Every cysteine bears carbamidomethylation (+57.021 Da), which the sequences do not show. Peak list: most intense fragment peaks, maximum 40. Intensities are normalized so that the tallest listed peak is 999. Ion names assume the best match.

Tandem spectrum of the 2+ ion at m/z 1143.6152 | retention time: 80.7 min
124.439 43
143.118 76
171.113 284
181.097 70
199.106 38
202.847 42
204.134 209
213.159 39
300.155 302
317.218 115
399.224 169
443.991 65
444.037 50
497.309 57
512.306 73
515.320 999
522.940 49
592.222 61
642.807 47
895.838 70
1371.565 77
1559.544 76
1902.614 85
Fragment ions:
- 204.13: y2+ +GK
- 317.22: y3+ +I
- 515.32: y5+ +PT
- 171.11: b2+ +GL
- 300.16: b3+ +E
- 399.22: b4+ +V
- 512.31: b5+ +L
- 497.31: y5-H2O+
- 143.12: a2+
- 181.10: int. PT-H2O
- 199.11: int. PT
- 213.16: int. VL
Best candidate: GLEVLIM(+15.99)SDEIDDIVIPTIGK (strong)
Calculated monoisotopic mass: 2285.2076 Da | Precursor mass error: +3.6 ppm | Explained intensity: 79% | Bonds covered: 7 of 20 | Protein match: Chaperone protein HtpG (htpG, A0AAE6M825)

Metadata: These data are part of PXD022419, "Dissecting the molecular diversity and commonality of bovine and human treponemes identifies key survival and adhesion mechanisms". Sample details: material: cell pellet. The protease used was trypsin. What were the spectra measured on? Q Exactive.